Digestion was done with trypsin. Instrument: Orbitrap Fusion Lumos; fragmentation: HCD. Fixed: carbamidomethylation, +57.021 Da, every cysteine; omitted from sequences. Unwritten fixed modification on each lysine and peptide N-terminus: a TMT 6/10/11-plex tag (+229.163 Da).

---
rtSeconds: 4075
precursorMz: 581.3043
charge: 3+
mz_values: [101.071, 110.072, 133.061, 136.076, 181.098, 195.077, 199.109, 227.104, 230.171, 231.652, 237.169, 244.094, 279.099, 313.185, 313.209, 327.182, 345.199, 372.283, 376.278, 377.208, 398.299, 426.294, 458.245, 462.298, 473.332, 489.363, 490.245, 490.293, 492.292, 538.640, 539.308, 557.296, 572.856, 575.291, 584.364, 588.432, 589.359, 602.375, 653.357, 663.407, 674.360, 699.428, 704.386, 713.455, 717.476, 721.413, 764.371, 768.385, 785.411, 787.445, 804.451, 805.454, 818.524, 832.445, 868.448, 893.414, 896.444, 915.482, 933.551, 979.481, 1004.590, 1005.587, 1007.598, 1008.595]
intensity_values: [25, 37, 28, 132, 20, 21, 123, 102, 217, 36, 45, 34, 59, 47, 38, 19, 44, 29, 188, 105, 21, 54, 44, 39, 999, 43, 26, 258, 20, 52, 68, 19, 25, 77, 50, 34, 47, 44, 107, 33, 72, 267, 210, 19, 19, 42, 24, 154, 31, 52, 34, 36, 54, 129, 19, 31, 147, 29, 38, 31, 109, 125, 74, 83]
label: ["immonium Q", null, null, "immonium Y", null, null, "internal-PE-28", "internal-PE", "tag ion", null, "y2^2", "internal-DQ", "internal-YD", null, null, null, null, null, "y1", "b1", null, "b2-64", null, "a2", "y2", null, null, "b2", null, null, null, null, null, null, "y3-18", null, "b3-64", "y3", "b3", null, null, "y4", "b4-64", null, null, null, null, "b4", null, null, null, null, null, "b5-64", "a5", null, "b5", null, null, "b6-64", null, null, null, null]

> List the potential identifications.
M[Oxidation]IYDQM[Oxidation]PEPK
Probability: 0.99

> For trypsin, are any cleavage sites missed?
Missed cleavages: none.